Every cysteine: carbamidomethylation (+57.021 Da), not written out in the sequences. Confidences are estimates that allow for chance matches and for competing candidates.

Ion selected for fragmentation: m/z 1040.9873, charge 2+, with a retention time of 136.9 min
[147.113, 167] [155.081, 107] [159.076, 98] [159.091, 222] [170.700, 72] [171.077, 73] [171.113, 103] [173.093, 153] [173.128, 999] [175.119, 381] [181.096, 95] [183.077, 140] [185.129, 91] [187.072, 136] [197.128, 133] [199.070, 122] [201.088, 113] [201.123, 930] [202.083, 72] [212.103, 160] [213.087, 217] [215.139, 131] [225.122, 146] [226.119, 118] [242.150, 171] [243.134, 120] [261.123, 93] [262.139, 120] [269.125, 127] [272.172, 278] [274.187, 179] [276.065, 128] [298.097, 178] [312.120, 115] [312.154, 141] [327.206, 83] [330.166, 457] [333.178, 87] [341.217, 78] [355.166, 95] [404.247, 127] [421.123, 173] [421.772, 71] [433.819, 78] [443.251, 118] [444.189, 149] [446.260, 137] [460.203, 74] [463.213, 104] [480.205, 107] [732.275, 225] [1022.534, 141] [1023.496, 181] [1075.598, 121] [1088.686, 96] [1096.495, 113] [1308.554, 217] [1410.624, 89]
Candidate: SLEIQTTPDVCMEMLADK, 99%
Elemental formula: C86H145N21O32S3
Calculated mass: 2079.9527 Da
Mass error: +3.5 ppm
Intensity explained: 38%
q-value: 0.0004
Protein: Intraflagellar transport protein 57 (IFT57, Q2XQY7)
Organism: Chlamydomonas reinhardtii
Neutral mass: 2079.960 Da
Order taken from the database: S1-L2, Q5-T7, P8-D9, V10-M14
What each peak is:
[147.113, 167] [y1] [155.081, 107] [?] [159.076, 98] [?] [159.091, 222] [?] [170.700, 72] [?] [171.077, 73] [?] [171.113, 103] [?] [173.093, 153] [?] [173.128, 999] [a2] [175.119, 381] [?] [181.096, 95] [?] [183.077, 140] [?] [185.129, 91] [?] [187.072, 136] [?] [197.128, 133] [?] [199.070, 122] [?] [201.088, 113] [?] [201.123, 930] [b2] [202.083, 72] [?] [212.103, 160] [?] [213.087, 217] [?] [215.139, 131] [?] [225.122, 146] [?] [226.119, 118] [?] [242.150, 171] [?] [243.134, 120] [?] [261.123, 93] [?] [262.139, 120] [y2] [269.125, 127] [?] [272.172, 278] [?] [274.187, 179] [?] [276.065, 128] [?] [298.097, 178] [?] [312.120, 115] [?] [312.154, 141] [b3-H2O] [327.206, 83] [?] [330.166, 457] [b3] [333.178, 87] [y3] [341.217, 78] [?] [355.166, 95] [?] [404.247, 127] [?] [421.123, 173] [internal CME] [421.772, 71] [?] [433.819, 78] [?] [443.251, 118] [b4] [444.189, 149] [?] [446.260, 137] [y4] [460.203, 74] [?] [463.213, 104] [?] [480.205, 107] [?] [732.275, 225] [?] [1022.534, 141] [?] [1023.496, 181] [?] [1075.598, 121] [?] [1088.686, 96] [?] [1096.495, 113] [y9] [1308.554, 217] [y11] [1410.624, 89] [?]

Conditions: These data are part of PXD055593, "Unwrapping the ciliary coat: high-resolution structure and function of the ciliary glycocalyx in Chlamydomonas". The material is from Chlamydomonas reinhardtii. The protease here was trypsin. Which instrument and fragmentation? Q Exactive HF and HCD.